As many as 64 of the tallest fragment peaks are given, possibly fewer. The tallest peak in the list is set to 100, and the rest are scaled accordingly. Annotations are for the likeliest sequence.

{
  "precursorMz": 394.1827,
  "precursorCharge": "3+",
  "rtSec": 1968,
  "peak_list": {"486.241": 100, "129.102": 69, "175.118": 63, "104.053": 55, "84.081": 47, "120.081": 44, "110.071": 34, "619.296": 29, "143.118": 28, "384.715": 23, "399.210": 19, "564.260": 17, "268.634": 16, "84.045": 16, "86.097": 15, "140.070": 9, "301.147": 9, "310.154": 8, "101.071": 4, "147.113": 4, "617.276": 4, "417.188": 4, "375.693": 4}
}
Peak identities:
- 175.12: y1
- 399.21: y3
- 486.24: y4
- 617.28: y5
- 417.19: b3
- 564.26: b4
- 84.05: imm(Q-17)
- 84.08: imm(K-17)
- 101.07: imm(Q)
- 104.05: imm(M)
- 110.07: imm(H)
- 120.08: imm(F)
Possible identities:
#1 C[Carbamidomethyl]KQFMSSHR, high
Calculated monoisotopic mass: 1179.5277 Da; Mass error: -1.2 ppm; Share of listed intensity explained: 66%; Bonds covered: 5 of 8; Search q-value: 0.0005; Protein match: Arginine/ornithine transport ATP-binding protein AotP (aotP, Q88R51); Residues: 249-257; Observed mass: 1179.526 Da

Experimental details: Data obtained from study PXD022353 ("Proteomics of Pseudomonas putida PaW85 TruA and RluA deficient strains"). Sample: Pseudomonas putida KT2440. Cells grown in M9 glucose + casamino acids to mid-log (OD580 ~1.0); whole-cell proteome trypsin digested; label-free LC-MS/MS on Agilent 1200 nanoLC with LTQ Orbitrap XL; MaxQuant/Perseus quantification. Experimental condition: strain: PaW85 (KT2440 isogenic); material: whole cells; genotype: wild type; medium: M9 glucose + casamino acids; time: mid-log phase. The proteins were cleaved with trypsin. Analysis was carried out on LTQ Orbitrap XL.